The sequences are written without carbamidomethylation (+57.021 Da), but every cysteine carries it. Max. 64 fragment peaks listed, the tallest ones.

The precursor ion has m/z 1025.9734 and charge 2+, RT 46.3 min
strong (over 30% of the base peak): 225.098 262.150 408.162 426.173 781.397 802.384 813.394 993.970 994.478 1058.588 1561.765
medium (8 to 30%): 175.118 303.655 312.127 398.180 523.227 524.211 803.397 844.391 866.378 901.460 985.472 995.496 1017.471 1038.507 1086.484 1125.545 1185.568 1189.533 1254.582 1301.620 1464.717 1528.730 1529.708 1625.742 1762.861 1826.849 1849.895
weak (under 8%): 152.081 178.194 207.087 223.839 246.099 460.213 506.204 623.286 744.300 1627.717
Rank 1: HSSNPPLESHVGWVM[+15.9949]DSR - very high
Modified residues: oxidation on M15
Molecular formula: C87H131N27O29S
Calculated monoisotopic mass: 2049.9327 Da
Share of listed intensity explained: 76%
Cleavages seen: 11 of 17
Protein: La-related protein 1 (LARP1, Q6PKG0)
Taxon: Homo sapiens
Order not fixed by the main ion series: H1-S2, P6-E8, S9-H10, G12-W13, M15-D16
Explained peaks:
y1 175.118
b2-H2O 207.087
b2 225.098
y2 262.150
b3 312.127
a4 398.180
b4-H2O 408.162
b4 426.173
y4-CH4SO 460.213
b5-NH3 506.204
b5 523.227
y4 524.211
y5 623.286
y7-CH4SO 802.384
y14^2 813.394
b8-H2O 844.391
y7 866.378
precursor-CH4SO^2 993.970
precursor-CH4SO^2 iso1 994.478
precursor-NH3^2 1017.471
y9-CH4SO 1038.507
b10 1086.484
y10-CH4SO 1125.545
b11 1185.568
y10 1189.533
y11-CH4SO 1254.582
y13-CH4SO 1464.717
y13 1528.730
y14-CH4SO 1561.765
y14 1625.742
y16 1826.849

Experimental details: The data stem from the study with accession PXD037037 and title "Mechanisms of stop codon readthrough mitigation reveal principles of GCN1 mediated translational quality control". The study covers Caenorhabditis elegans and Homo sapiens. The peptides come from proteins digested with trypsin. These are HCD spectra acquired on Q Exactive HF.